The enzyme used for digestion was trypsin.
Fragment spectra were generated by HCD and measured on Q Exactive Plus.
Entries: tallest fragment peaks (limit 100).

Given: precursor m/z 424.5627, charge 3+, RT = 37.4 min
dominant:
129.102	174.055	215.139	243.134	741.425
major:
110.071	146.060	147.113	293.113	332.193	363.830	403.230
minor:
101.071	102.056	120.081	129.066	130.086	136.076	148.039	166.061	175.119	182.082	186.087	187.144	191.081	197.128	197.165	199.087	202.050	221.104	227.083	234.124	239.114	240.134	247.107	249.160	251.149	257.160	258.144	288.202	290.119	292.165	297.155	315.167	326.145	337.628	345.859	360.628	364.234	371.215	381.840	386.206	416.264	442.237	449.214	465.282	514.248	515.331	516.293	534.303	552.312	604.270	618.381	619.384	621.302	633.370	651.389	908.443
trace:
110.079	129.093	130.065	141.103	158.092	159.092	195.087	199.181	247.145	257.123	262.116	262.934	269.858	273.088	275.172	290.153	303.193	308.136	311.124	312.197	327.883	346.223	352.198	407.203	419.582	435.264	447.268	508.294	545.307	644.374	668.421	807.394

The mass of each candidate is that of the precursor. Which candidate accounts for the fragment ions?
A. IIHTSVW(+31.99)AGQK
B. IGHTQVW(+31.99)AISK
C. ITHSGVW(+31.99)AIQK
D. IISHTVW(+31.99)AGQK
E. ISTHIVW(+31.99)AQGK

It's A: IIHTSVW(+31.99)AGQK. The b and y ion matches total 11 for A, 1 for B, 5 for C, 7 for D and 6 for E.

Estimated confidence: 90%
Annotation:
m/z 147.113: y1
m/z 275.172: y2
m/z 332.193: y3
m/z 403.230: y4
m/z 621.302: y5
m/z 807.394: y7
m/z 908.443: y8
m/z 364.234: b3
m/z 465.282: b4
m/z 552.312: b5
m/z 651.389: b6
m/z 129.102: y1-H2O
m/z 130.086: y1-NH3
m/z 257.160: y2-H2O
m/z 258.144: y2-NH3
m/z 315.167: y3-NH3
m/z 386.206: y4-NH3
m/z 604.270: y5-NH3
m/z 514.248: y9-H2O 2+
m/z 346.223: b3-H2O
m/z 447.268: b4-H2O
m/z 534.303: b5-H2O
m/z 633.370: b6-H2O
m/z 199.181: a2
m/z 257.123: internal AGQ
m/z 308.136: internal HTS-H2O
m/z 326.145: internal HTS
m/z 352.198: internal IHT
m/z 101.071: immonium Q
m/z 110.071: immonium H
m/z 159.092: immonium W